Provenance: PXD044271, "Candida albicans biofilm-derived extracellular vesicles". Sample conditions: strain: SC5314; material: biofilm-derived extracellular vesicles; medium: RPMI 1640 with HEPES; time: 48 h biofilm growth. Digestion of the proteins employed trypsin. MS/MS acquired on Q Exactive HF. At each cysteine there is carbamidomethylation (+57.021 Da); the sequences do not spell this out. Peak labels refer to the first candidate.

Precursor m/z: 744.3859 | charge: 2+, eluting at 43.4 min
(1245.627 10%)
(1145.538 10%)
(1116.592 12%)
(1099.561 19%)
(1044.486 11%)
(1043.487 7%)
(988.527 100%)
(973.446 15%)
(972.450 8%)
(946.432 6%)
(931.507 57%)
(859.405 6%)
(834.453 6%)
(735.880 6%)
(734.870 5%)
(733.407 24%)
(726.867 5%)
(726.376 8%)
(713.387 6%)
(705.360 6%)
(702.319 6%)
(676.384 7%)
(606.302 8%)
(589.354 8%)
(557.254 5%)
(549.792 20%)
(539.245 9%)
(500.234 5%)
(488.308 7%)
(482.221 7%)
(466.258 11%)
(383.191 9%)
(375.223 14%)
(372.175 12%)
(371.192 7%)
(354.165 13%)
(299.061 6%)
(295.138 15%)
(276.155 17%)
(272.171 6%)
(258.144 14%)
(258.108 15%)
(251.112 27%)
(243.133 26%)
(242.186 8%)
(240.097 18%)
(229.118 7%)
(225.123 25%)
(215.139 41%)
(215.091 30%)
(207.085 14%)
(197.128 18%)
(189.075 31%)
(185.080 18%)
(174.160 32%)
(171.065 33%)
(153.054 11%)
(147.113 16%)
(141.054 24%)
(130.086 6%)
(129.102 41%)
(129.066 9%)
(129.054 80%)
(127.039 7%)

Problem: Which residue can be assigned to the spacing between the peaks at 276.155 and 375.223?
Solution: The separation is 99.068, consistent with valine (V) at residue mass 99.068.

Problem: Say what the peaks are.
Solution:
147.113: y_1 +K
276.155: y_2 +E
375.223: y_3 +V
488.308: y_4 +L
589.354: y_5 +T
676.384: y_6 +S
733.407: y_7 +G
834.453: y_8 +T
931.507: y_9 +P
466.258: y_9++
988.527: y_10 +G
1116.592: y_11 +Q
1245.627: y_12 +E
243.133: b_2 +EL
372.175: b_3 +E
500.234: b_4 +Q
557.254: b_5 +G
129.102: y_1-H2O
130.086: y_1-NH3
258.144: y_2-H2O
1099.561: y_11-NH3
549.792: y_11-H2O++
225.123: b_2-H2O
354.165: b_3-H2O
482.221: b_4-H2O
539.245: b_5-H2O
215.139: a_2
229.118: int(VE)
240.097: int(EQ-H2O)
258.108: int(EQ)
371.192: int(LEQ)

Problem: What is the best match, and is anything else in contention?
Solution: ELEQGPTGSTLVEK (confidence 0.99)

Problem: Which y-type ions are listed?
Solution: y1, y2, y3, y4, y5, y6, y7, y8, y9, y10, y11 and y12.

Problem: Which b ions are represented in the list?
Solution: b2, b3, b4 and b5.